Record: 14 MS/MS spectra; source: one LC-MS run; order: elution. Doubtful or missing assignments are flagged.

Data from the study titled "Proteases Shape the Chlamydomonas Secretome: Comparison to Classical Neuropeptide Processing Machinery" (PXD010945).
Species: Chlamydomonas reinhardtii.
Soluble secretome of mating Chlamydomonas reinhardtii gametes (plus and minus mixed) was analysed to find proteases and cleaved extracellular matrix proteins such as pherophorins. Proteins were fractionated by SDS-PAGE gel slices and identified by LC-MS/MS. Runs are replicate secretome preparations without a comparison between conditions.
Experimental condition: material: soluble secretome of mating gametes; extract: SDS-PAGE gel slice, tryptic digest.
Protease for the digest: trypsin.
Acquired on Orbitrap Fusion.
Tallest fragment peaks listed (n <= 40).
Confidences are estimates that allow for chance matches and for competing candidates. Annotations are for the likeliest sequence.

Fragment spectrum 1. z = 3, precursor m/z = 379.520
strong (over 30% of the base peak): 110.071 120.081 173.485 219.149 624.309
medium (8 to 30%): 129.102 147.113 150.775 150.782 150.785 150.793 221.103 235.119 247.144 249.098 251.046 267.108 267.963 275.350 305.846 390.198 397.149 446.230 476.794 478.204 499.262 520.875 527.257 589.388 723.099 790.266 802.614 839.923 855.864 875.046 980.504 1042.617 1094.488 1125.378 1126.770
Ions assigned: 147.113 y1 +K, 390.198 y4 +AGD, 527.257 y5 +H, 624.309 y6 +P, 247.144 b2 +FV, 129.102 y1-18, 219.149 a2, 235.119 int HP, 249.098 int EH-18, 267.108 int EH, 478.204 int PHAGD, 110.071 immonium H, 120.081 immonium F
Top hit: FVEHPHAGDK
Posterior probability: 99%

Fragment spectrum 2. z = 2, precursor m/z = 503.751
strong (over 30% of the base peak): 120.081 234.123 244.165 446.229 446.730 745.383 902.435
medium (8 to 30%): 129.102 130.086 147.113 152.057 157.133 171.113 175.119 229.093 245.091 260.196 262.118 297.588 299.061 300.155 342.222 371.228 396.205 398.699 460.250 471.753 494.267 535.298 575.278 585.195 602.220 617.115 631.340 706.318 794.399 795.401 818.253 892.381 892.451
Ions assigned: 147.113 y1 +K, 260.196 y2 +L, 631.340 y5 +NEQ, 745.383 y6 +N, 892.451 y7 +F, 446.730 y7^2, 262.118 b2 +NF, 129.102 y1-18, 130.086 y1-17, 371.228 y3-17, 245.091 b2-17, 602.220 b5-17, 234.123 a2, 229.093 int NN, 120.081 immonium F
Top hit: NFNNEQLK
Posterior probability: 99%

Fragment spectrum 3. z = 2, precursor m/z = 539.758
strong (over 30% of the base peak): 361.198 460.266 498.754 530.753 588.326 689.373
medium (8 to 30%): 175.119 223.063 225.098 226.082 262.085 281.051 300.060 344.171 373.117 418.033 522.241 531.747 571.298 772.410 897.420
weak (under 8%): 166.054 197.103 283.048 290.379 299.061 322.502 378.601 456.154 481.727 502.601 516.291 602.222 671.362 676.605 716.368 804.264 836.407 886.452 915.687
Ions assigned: 175.119 y1 +R, 361.198 y2 +W, 460.266 y3 +V, 588.326 y4 +Q, 689.373 y5 +T, 836.407 y6 +M[Oxidation], 344.171 y2-17, 571.298 y4-17, 671.362 y5-18, 772.410 y6-64, 886.452 y7-64, 225.098 b2-18, 226.082 b2-17, 373.117 b3-17, 602.222 b5-17, 530.753 prec-18^2, 262.085 int NM[Oxidation]
Top hit: QNM[Oxidation]TQVWR
Posterior probability: 99%

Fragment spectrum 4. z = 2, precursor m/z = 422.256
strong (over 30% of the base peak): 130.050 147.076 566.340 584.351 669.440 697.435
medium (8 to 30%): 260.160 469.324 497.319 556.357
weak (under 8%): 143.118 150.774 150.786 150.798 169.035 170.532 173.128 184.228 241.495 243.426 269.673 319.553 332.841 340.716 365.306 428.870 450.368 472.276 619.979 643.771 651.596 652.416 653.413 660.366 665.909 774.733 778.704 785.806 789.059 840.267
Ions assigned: 147.076 y1 +Q, 260.160 y2 +I, 497.319 b5, 584.351 b6 +S, 697.435 b7 +I, 130.050 y1-17, 566.340 b6-18, 469.324 a5, 556.357 a6, 669.440 a7
Top hit: RLGAVSIQ
Posterior probability: 90%

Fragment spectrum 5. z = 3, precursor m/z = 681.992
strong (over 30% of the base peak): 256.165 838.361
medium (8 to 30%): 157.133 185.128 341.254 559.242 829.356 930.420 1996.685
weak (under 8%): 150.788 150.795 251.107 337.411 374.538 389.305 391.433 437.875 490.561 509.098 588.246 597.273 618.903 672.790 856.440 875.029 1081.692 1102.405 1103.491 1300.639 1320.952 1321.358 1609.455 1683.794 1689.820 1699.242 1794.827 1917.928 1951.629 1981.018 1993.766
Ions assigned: 838.361 y16^2, 930.420 y18^2 +AL, 185.128 b2 +LA, 256.165 b3 +A, 672.790 y13-18^2, 829.356 y16-18^2, 157.133 a2
Top hit: LAALPTDGSGGEEAEEEGRR
Posterior probability: 60%
Other contenders: anything else, probability 40%

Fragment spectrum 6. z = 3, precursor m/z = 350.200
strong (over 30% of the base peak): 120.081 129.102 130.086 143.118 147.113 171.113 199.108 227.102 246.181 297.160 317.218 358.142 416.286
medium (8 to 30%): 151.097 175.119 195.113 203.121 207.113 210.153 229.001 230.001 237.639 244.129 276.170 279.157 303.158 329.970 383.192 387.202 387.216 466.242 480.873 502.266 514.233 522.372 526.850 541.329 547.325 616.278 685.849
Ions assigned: 147.113 y1 +K, 246.181 y2 +V, 317.218 y3 +A, 416.286 y4 +V, 547.325 y5 +M, 387.216 y7^2 +PE, 276.170 b2 +FK, 502.266 b4 +PE, 129.102 y1-18, 130.086 y1-17, 616.278 b5-17, 143.118 int VA-28, 171.113 int VA, 199.108 int PE-28, 227.102 int PE, 358.142 int PEM, 120.081 immonium F
Top hit: FKPEMVAVK
Posterior probability: 99%

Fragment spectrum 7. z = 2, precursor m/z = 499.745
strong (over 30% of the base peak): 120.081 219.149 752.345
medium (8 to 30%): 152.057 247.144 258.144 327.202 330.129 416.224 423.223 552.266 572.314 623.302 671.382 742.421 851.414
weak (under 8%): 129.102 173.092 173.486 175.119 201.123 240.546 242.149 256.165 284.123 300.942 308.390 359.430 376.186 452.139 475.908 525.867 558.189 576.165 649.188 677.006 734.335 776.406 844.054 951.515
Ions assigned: 423.223 y3 +FEK, 552.266 y4 +E, 623.302 y5 +A, 752.345 y6 +E, 851.414 y7 +V, 247.144 b2 +FV, 376.186 b3 +E, 129.102 y1-18, 258.144 y2-18, 734.335 y6-18, 219.149 a2, 330.129 int EAE, 120.081 immonium F
Top hit: FVEAEFEK
Posterior probability: 99%
Looks chimeric with: AALAVGVPSGR (2+, m/z 499.29): 175.119 y1, 256.165 b3, 327.202 b4, 416.224 y4, 572.314 y6, 671.382 y7, 742.421 y8

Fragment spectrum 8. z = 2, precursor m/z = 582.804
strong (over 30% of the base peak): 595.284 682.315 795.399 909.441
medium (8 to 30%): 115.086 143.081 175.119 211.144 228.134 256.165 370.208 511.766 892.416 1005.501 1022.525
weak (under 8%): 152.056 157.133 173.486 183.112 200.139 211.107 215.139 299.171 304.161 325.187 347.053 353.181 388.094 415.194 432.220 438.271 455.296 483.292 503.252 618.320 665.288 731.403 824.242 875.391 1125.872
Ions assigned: 175.119 y1 +R, 682.315 y6, 795.399 y7 +I, 909.441 y8 +N, 256.165 b3 +GVV, 370.208 b4 +N, 483.292 b5 +I, 665.288 y6-17, 892.416 y8-17, 353.181 b4-17, 455.296 a5, 115.086 int AA-28, 143.081 int AA, 200.139 int NI-28, 228.134 int NI
Top hit: GVVNIYAASDR
Posterior probability: 75%
Other contenders: anything else, probability 25%

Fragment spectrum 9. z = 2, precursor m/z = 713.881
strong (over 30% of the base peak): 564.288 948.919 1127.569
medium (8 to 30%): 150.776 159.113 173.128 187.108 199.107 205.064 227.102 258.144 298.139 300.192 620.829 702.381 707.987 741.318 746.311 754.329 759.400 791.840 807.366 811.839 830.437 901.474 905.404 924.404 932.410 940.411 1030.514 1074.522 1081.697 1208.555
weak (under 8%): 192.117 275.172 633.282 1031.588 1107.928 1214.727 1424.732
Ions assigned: 702.381 y8, 759.400 y9 +G, 830.437 y10 +A, 901.474 y11 +A, 1030.514 y12 +E, 1127.569 y13 +P, 564.288 y13^2, 620.829 y14^2 +L, 187.108 b2 +SV, 300.192 b3 +L, 159.113 a2, 199.107 int PE-28, 227.102 int PE, 298.139 int PEA
Top hit: SVLPEAAGAAGADAVK
Posterior probability: 90%

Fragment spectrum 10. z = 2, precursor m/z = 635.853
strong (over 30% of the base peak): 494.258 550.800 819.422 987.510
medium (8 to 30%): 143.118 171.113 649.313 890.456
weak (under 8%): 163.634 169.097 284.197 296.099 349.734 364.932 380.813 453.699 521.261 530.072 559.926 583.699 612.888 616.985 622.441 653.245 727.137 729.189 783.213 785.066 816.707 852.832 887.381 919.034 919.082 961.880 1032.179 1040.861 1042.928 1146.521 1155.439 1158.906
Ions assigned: 649.313 y6, 819.422 y8 +GL, 890.456 y9 +A, 987.510 y10 +P, 494.258 y10^2, 550.800 y11^2 +L, 171.113 b2 +AV, 284.197 b3 +L, 143.118 a2, 169.097 int PA
Top hit: AVLPAGLAQESSK
Posterior probability: 90%

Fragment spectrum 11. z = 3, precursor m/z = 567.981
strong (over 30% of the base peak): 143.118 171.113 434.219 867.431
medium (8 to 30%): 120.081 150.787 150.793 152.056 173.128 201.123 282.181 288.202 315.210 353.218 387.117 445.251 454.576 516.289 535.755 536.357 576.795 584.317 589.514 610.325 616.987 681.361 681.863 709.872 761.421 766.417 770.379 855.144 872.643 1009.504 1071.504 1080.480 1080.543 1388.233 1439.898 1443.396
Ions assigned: 584.317 y6, 770.379 y8 +GE, 867.431 y9 +P, 434.219 y9^2, 1009.504 y11 +AA, 1080.543 y12 +A, 681.361 y15^2 +PLA, 709.872 y16^2 +G, 766.417 y17^2 +L, 171.113 b2 +VA, 201.123 y2-17, 143.118 a2, 282.181 int PLA, 353.218 int PLAA, 681.863 y15^2 isotope
Top hit: VALGPLAAAAPGEAGHTAK
Posterior probability: 90%

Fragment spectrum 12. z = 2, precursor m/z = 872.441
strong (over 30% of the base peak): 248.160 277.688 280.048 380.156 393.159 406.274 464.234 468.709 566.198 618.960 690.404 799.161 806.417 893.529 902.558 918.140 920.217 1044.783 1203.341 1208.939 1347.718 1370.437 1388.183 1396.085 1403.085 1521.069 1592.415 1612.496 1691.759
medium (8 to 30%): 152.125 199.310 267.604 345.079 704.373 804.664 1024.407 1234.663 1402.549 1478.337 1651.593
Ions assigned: 248.160 y2 +TK, 464.234 y4 +TD, 690.404 y6 +LI, 902.558 y8 +LV, 1347.718 y12, 806.417 y15-18^2, 380.156 b5-17
Top hit: GGPNANSDELVLITDTK
Posterior probability: 90%

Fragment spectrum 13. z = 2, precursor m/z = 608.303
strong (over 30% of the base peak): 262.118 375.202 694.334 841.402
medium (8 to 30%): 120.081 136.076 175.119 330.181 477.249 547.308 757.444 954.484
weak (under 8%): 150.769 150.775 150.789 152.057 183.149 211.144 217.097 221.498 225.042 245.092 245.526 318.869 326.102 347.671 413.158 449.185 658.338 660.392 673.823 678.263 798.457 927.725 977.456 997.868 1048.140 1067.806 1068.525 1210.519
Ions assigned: 175.119 y1 +R, 694.334 y6, 347.671 y6^2, 841.402 y7 +F, 954.484 y8 +L, 1068.525 y9 +N, 262.118 b2 +FN, 375.202 b3 +L, 245.092 b2-17, 658.338 b6-18, 449.185 int PGYM, 120.081 immonium F, 136.076 immonium Y
Top hit: FNLFPGYMAR
Posterior probability: 99%

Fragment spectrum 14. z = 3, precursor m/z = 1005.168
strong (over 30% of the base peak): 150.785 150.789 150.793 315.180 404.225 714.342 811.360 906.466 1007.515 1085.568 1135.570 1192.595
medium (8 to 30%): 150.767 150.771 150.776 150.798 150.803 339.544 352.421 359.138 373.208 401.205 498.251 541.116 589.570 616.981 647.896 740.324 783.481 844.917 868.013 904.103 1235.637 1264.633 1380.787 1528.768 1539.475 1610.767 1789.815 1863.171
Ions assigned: 404.225 y4, 906.466 y8, 1007.515 y9 +T, 1135.570 y11 +GA, 1192.595 y12 +G, 844.917 y18^2, 714.342 b9, 315.180 y3-18
Top hit: AGSADAVAALLAAGADPDAAAAGGATPLYEAASR
Posterior probability: 60%
Other contenders: anything else, probability 40%